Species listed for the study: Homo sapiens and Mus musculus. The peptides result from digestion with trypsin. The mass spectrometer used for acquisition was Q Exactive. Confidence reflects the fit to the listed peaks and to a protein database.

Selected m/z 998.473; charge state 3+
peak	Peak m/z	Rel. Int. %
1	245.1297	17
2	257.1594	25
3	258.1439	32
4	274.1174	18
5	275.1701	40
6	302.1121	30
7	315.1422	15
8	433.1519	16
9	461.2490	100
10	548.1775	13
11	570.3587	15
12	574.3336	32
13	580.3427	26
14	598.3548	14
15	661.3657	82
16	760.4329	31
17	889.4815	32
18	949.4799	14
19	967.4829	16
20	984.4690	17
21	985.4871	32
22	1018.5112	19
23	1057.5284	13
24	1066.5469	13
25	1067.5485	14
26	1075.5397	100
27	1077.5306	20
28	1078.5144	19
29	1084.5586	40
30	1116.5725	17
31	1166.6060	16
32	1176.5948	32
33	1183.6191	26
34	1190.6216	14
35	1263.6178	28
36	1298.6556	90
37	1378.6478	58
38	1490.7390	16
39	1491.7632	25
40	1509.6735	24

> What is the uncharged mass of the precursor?
Computed: 2992.397 Da. Method: (m/z − 1.00728) × 3.

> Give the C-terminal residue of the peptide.
The residue is lysine (K).

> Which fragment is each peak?
m/z 275.17: y2
m/z 461.25: y3
m/z 574.33: y4
m/z 661.37: y5
m/z 760.43: y6
m/z 889.48: y7
m/z 1018.51: y8
m/z 1075.54: y9
m/z 1176.59: y10
m/z 1263.62: y11
m/z 1378.65: y12
m/z 1509.67: y13
m/z 598.35: b7
m/z 985.49: b11
m/z 1084.56: b12
m/z 1183.62: b13
m/z 1298.66: b14
m/z 257.16: y2-18
m/z 258.14: y2-17
m/z 1057.53: y9-18
m/z 580.34: b7-18
m/z 967.48: b11-18
m/z 1066.55: b12-18
m/z 1166.61: b13-17
m/z 570.36: a7
m/z 274.12: internal DW-28
m/z 302.11: internal DW
m/z 315.14: internal WQ
m/z 433.15: internal DWM
m/z 548.18: internal DWMD
m/z 1067.55: b12-18+i

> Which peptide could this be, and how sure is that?
LGVGTGISNGEVVDWMDSTGEEVSLWQK
Confidence: 0.90

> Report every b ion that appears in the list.
b7, b11, b12, b13 and b14.